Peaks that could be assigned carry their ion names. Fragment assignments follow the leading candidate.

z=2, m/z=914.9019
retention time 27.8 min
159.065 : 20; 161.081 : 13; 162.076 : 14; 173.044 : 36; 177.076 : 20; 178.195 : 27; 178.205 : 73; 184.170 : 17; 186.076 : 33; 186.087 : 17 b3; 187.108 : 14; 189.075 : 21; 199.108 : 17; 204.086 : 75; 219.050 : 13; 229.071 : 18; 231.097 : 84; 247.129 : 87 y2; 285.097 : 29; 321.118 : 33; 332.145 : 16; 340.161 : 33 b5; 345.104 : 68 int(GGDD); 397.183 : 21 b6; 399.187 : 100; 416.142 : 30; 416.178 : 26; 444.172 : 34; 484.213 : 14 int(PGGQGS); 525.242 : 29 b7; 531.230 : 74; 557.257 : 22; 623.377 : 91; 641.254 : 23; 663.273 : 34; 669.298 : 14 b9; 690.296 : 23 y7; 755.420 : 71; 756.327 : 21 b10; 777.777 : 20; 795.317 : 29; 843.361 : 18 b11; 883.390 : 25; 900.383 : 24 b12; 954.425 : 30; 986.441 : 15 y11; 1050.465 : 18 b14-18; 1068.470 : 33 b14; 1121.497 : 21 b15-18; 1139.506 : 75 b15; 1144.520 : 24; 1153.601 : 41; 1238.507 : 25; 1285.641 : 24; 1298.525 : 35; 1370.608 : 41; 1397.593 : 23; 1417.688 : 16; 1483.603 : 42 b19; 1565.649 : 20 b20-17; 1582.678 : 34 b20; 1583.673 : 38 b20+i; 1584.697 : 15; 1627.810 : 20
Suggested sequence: GGAPGGQGSSSGPAAGGDDVID
How sure: near certain, 99%
Precursor error: +1.2 ppm
Matched intensity: 32%
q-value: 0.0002
Protein match: Uncharacterized protein (LOC112284738, A0A2K1KBS1)
Taxon: Physcomitrium patens
Observed mass: 1827.789 Da

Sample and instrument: Biological source: Physcomitrium patens. The sample: material: gametophore; extract: endogenous peptides. Undigested sample; no protease applied. Peptides were fragmented with HCD and the spectra were recorded on Q Exactive HF.